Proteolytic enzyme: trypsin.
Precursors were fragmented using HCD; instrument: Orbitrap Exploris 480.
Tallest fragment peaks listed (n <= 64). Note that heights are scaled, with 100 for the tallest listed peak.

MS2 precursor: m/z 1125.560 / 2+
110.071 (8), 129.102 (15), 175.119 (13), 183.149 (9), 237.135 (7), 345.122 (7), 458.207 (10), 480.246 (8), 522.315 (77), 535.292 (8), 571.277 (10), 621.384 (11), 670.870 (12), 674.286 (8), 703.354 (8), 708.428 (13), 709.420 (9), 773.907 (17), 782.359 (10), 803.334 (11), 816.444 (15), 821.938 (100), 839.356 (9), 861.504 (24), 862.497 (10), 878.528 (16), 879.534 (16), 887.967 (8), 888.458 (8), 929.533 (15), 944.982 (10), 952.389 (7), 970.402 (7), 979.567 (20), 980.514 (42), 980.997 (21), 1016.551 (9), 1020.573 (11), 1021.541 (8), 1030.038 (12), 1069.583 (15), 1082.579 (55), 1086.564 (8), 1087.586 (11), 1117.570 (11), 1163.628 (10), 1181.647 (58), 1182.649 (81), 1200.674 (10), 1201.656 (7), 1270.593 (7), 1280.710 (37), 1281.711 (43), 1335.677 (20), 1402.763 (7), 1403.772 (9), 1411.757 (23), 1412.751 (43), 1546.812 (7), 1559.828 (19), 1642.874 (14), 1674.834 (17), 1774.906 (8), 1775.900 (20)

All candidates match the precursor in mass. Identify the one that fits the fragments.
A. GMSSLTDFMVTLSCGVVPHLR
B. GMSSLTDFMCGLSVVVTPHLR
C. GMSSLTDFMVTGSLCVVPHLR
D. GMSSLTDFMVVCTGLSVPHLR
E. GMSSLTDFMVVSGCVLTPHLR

Answer D: GMSSLTDFMVVCTGLSVPHLR. Matches among the b and y ions: 10 for A, 8 for B, 10 for C, 12 for D and 10 for E.

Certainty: very high
Fragment matches: [(110.071, "imm H"), (175.119, "y1"), (345.122, "b4-H2O"), (458.207, "b5-H2O"), (522.315, "y4"), (621.384, "y5"), (674.286, "b7-H2O"), (839.356, "b8"), (861.504, "y8-NH3"), (878.528, "y8"), (879.534, "y8 isotope"), (952.389, "b9-H2O"), (970.402, "b9"), (979.567, "y9"), (1082.579, "y10"), (1163.628, "y11-H2O"), (1181.647, "y11"), (1182.649, "y11 isotope"), (1280.710, "y12"), (1281.711, "y12 isotope"), (1411.757, "y13"), (1774.906, "y16")]